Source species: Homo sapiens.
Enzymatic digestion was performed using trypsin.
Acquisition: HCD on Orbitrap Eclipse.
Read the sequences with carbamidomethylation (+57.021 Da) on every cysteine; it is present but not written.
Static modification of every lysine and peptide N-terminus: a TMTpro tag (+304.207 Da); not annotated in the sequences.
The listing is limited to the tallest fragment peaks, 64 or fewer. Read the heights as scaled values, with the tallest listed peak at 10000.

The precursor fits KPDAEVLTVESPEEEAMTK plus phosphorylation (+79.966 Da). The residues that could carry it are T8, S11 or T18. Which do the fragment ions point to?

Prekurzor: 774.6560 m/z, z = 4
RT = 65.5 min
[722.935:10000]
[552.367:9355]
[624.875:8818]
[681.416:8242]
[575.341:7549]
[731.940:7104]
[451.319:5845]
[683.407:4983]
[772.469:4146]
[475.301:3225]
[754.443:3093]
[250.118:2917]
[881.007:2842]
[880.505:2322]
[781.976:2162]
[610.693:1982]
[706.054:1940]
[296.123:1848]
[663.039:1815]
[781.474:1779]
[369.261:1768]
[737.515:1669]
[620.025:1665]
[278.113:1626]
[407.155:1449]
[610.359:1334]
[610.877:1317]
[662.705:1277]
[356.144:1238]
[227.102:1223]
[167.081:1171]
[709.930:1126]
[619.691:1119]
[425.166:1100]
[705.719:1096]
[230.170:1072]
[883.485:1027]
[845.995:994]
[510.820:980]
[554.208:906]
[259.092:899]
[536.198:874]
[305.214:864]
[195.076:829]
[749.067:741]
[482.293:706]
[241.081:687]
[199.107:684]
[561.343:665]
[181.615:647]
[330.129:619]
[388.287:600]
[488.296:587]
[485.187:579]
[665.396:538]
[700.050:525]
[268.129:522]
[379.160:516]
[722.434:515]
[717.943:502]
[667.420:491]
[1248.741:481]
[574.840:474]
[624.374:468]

KPDAEVLTVES(ph)PEEEAMTK, modified at S11. The modification must be on S11, not on T8, to fit b8^2 at 731.940, b9^2 at 781.474 and b10^2 at 845.995. The observation of y2 at 552.367, y3 at 683.407 and y4 at 754.443 is consistent with S11 and inconsistent with T18.

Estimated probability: 0.98
Peaks accounted for:
* 199.107 = int(PE-28)
* 227.102 = int(PE)
* 241.081 = int(EE-18)
* 259.092 = int(EE)
* 305.214 = cleaved tag
* 330.129 = int(EEA)
* 356.144 = int(PEE)
* 369.261 = b1^2
* 451.319 = y1
* 475.301 = b3^2
* 485.187 = int(PEEE)
* 510.820 = b4^2
* 552.367 = y2
* 575.341 = b5^2
* 624.875 = b6^2
* 665.396 = y3-18
* 681.416 = b7^2
* 683.407 = y3
* 722.935 = b8-18^2
* 731.940 = b8^2
* 737.515 = b1
* 754.443 = y4
* 772.469 = b9-18^2
* 781.474 = b9^2
* 781.976 = b9^2 M+1
* 845.995 = b10^2
* 880.505 = b11-98^2
* 881.007 = b11-98^2 M+1
* 883.485 = y5
* 1248.741 = b6